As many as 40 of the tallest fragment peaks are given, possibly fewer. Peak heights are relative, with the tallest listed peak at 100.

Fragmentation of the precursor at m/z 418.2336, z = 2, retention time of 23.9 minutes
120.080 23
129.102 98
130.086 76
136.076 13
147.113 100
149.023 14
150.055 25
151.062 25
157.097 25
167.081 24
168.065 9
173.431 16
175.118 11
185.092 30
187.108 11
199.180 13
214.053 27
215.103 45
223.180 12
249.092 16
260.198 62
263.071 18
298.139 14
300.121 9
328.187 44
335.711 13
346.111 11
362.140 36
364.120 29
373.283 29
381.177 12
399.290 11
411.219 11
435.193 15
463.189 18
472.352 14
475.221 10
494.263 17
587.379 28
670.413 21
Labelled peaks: {"y1": 147.11, "y2": 260.20, "y3": 373.28, "y4": 472.35, "y5": 587.38, "b2": 249.09, "b3": 364.12, "b4": 463.19, "y1-H2O": 129.10, "y1-NH3": 130.09, "y6-CH4SO": 670.41, "b2-CH4SO": 185.09, "b3-CH4SO": 300.12, "b3-H2O": 346.11, "a4": 435.19, "internal DVL": 328.19, "internal M(ox)DV": 362.14}
Top candidate: TM(ox)DVLLK - 0.99
Calculated mass: 834.4521 Da; Mass error: +0.7 ppm; Explained intensity: 61%; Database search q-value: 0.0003; Species: Fusobacterium nucleatum; Precursor neutral mass: 834.453 Da

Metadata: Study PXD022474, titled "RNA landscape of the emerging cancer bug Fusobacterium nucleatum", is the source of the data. Sample from Fusobacterium nucleatum subsp. nucleatum ATCC 23726. The peptides result from digestion with trypsin. Fragmentation was carried out by HCD, with Orbitrap Fusion as the instrument.